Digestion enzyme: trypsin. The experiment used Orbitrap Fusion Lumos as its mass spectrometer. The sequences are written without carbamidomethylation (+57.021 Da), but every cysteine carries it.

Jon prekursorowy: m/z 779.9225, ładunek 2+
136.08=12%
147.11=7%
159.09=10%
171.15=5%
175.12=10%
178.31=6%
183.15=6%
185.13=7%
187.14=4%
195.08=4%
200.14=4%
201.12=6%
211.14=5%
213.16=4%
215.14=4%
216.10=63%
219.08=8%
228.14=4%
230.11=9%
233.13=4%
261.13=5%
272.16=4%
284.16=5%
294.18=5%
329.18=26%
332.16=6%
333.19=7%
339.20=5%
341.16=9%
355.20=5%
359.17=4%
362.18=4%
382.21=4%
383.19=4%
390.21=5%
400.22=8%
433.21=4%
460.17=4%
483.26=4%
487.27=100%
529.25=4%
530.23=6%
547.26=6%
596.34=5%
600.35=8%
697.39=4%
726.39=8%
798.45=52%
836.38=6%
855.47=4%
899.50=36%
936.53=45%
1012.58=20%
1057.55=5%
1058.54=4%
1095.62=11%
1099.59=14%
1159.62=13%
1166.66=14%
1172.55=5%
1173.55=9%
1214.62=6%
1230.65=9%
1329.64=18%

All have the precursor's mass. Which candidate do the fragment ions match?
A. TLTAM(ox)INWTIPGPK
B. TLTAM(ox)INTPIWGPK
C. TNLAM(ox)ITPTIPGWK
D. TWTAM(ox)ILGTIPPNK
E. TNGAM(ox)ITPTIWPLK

Choice C (TNLAM(ox)ITPTIPGWK). Matches among the b and y ions: 3 for A, 5 for B, 14 for C, 1 for D and 2 for E.

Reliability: very strong, 99%
Assigned peaks: y1 at 147.11, immonium W at 159.09, IP-CO internal at 183.15, LA internal at 185.13, IT-CO internal at 187.14, NL-CO internal at 200.14, IP internal at 211.14, IT internal at 215.14, b2 at 216.10, AM(ox) internal at 219.08, NL internal at 228.14, M(ox)I-CO internal at 233.13, M(ox)I internal at 261.13, b3 at 329.18, LAM(ox) internal at 332.16, y2 at 333.19, PGW internal at 341.16, M(ox)IT internal at 362.18, b4-H2O at 382.21, b4-NH3 at 383.19, y3 at 390.21, b4 at 400.22, AM(ox)IT internal at 433.21, b5-CH4SO at 483.26, y4 at 487.27, b5-H2O at 529.25, b5-NH3 at 530.23, b5 at 547.26, b6-CH4SO at 596.34, y5 at 600.35, b7-CH4SO at 697.39, y7 at 798.45, y8 at 899.50, y9 at 1012.58, y10-CH4SO at 1095.62, y10 at 1159.62, y11-CH4SO at 1166.66, y11 at 1230.65